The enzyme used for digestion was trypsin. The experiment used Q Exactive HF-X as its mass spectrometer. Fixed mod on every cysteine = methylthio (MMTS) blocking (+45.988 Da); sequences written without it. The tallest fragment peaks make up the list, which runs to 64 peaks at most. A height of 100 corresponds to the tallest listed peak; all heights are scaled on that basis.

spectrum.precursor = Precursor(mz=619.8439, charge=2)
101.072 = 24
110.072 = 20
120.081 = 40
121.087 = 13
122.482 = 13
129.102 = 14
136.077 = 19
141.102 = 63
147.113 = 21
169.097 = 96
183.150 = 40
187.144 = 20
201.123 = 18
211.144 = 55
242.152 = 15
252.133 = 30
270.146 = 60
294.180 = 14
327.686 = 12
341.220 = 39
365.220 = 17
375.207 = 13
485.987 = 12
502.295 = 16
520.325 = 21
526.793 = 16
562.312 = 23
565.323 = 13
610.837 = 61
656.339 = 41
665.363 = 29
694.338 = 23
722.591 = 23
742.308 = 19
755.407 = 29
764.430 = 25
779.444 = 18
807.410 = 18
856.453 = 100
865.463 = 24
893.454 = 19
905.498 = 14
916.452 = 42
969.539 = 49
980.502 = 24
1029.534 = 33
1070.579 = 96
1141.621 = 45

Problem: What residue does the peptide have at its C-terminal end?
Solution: Lysine, i.e. K.

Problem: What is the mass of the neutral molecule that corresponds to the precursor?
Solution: Taking the proton mass 1.00728 off the m/z and then multiplying by 2 gives 1237.673 Da.

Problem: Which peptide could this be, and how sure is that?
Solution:
* PATLTVTNFFK, 99%

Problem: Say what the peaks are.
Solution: y7 856.453, b2 169.097, y9 1070.579, a2 141.102, prec-H2O++ 610.837, b3 270.146, y8 969.539, y10 1141.621, y5 656.339, immonium F 120.081, b3-H2O 252.133, y6 755.407, y10-H2O++ 562.312, y1 147.113, internal TV 201.123, b4-H2O 365.220, y9-H2O++ 526.793, a3 242.152, y2 294.180, y1-H2O 129.102

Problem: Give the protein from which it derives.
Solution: Dedicator of cytokinesis protein 6 (DOCK6, Q96HP0), residues 451 to 461 (not unique: other genes encoding it, 1).

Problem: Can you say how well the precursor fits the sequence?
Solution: Theoretical m/z 619.8426; mass error +2.1 ppm.

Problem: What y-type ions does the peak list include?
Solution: y1, y2, y5, y6, y7, y8, y9 and y10.